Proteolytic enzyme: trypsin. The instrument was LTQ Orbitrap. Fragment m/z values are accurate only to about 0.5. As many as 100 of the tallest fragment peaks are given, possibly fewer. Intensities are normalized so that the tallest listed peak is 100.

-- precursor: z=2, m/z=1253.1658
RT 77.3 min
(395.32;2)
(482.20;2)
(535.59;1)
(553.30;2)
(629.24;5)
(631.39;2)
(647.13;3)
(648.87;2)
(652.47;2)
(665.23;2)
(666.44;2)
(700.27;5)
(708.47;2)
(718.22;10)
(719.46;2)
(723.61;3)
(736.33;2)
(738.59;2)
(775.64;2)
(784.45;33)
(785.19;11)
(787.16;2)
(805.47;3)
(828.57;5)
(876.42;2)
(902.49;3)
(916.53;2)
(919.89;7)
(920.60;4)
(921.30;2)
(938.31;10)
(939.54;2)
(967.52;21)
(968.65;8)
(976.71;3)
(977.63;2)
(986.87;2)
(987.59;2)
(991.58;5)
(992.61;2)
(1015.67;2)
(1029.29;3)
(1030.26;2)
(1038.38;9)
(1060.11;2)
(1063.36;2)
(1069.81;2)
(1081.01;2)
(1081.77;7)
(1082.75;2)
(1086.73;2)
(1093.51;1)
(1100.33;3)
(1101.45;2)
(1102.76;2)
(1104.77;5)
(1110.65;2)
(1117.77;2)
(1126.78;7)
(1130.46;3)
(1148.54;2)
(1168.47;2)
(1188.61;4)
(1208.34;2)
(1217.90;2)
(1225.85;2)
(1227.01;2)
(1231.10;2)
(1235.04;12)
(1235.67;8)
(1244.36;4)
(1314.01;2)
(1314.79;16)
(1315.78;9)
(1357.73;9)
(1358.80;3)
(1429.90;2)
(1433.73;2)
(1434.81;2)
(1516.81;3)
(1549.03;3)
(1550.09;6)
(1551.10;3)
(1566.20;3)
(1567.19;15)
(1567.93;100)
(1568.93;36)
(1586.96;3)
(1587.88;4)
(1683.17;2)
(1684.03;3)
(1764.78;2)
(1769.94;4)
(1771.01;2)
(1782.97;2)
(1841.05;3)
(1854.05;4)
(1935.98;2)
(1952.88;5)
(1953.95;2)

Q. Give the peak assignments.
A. y4 (482.20); y5 +A (553.30); y6 +V (652.47); y7 +A (723.61); y10 +R[Label:13C(6)]PV (1081.77); y12 +LY (1357.73); y14 +PI (1567.93); y14^2 (784.45); y16 +SD (1769.94); y17 +A (1841.05); y19^2 +SF (1038.38); y22^2 +ATE (1188.61); b7 (736.33); b9 +SD (938.31); b17 (1854.05); b18 +V (1952.88); y9-NH3 (902.49); b6-H2O (647.13); b7-H2O (718.22); b11-H2O (1130.46); y10+i (1082.75); y12+i (1358.80); y14+i (1568.93); y16+i (1771.01); b18+i (1953.95)

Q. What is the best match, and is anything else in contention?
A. EATESFASDPILYR[Label:13C(6)]PVAVALDTK[Label:13C(6)] (firm)

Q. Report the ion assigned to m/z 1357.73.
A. The m/z 1357.73 peak is y12, meaning the last 12 residues (LYRPVAVALDTK), charge 1+.